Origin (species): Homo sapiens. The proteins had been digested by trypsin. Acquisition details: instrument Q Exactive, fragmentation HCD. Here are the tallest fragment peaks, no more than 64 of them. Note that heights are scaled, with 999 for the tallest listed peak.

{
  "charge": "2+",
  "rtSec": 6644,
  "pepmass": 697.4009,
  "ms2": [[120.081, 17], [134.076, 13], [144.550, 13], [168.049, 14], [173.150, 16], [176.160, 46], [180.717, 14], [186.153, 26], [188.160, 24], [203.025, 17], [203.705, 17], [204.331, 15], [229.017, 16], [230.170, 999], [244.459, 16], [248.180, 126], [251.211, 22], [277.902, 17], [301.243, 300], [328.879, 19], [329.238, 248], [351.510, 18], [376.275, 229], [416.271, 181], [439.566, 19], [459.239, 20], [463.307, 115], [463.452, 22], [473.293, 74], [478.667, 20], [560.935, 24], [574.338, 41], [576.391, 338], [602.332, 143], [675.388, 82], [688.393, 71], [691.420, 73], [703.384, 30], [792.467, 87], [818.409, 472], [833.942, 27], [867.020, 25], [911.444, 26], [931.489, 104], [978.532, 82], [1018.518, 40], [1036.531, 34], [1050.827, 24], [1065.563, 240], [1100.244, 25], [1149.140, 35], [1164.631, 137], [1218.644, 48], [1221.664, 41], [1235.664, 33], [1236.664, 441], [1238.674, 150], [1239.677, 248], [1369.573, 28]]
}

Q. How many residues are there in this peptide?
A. 9 residues.

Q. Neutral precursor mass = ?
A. From (m/z − 1.00728) × 2 we get 1392.787 Da.

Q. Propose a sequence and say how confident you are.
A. {"[TMT6plex]-VSGETDLSK[TMT6plex]": "confident"}

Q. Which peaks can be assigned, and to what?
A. 230.170 -> whole tag, 818.409 -> b6, 576.391 -> y3, 301.243 -> a1, 329.238 -> b1, 1065.563 -> y8, 376.275 -> y1, 416.271 -> b2, 602.332 -> b4, 463.307 -> y2, 931.489 -> b7, 792.467 -> y5, 675.388 -> a5, 978.532 -> y7, 473.293 -> b3, 691.420 -> y4, 688.393 -> precursor-H2O++, 574.338 -> a4, 1018.518 -> b8, 703.384 -> b5

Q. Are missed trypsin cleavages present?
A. No site was missed.